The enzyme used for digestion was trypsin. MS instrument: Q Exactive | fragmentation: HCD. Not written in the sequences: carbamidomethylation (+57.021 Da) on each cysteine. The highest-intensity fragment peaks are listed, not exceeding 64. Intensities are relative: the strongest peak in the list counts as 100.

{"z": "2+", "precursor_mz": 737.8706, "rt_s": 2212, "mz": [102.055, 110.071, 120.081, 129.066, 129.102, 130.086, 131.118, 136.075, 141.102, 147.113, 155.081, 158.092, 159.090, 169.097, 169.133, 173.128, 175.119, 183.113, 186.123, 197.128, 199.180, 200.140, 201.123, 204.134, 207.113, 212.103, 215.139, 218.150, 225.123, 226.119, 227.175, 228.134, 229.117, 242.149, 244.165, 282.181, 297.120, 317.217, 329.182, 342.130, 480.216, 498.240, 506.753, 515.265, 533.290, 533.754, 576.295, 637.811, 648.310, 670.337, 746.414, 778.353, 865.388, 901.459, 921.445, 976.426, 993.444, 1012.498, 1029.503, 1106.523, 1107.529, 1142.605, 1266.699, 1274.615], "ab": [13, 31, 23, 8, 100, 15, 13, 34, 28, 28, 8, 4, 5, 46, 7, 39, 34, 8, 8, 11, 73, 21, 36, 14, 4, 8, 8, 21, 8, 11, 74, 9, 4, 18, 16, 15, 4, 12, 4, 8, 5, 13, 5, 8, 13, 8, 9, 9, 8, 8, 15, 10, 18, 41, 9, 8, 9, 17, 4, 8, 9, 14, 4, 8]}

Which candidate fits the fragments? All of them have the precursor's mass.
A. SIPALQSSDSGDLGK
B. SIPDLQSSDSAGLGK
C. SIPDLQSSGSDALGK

It's A: SIPALQSSDSGDLGK.

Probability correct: 99%
Fragment annotation:
- y1-H2O, 129.102
- y1-NH3, 130.086
- y1, 147.113
- a2, 173.128
- b2-H2O, 183.113
- y2-H2O, 186.123
- b2, 201.123
- y2, 204.134
- internal IPA, 282.181
- y3, 317.217
- internal LQS, 329.182
- y6, 576.295
- y13 2+, 637.811
- y8, 778.353
- y9, 865.388
- y10-NH3, 976.426
- y10, 993.444
- y11, 1106.523
- y11 13C, 1107.529
- y13, 1274.615